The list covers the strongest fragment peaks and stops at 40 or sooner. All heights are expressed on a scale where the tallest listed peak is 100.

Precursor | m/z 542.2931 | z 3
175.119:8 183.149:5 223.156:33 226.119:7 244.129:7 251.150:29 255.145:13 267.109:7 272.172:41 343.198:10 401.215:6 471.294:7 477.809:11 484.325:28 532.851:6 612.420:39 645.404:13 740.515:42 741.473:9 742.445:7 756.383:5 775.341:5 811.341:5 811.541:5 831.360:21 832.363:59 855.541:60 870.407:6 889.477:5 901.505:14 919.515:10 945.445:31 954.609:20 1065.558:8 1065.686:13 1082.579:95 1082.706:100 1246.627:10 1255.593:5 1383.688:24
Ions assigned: 645.404 y5; 889.477 y7; 1246.627 y10; 1383.688 y11
Candidate peptides:
#1 KLHEEVEDDRKVK [0.75]

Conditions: Sample organism: Caenorhabditis elegans. Conditions of this sample: strain: syp-4::ha(ie29); gfp::cosa-1(meIs8); genotype: HA-tagged SYP-4, GFP-tagged COSA-1; material: meiotic nuclei from germline; time: young adult (48 hours after L1); medium: peptone-enriched nematode growth medium with E. coli OP50; treatment: bait: anti-HA antibody (SYP-4::HA); extract: anti-HA immunoprecipitation, in-gel digestion. Proteolytic enzyme: chymotrypsin.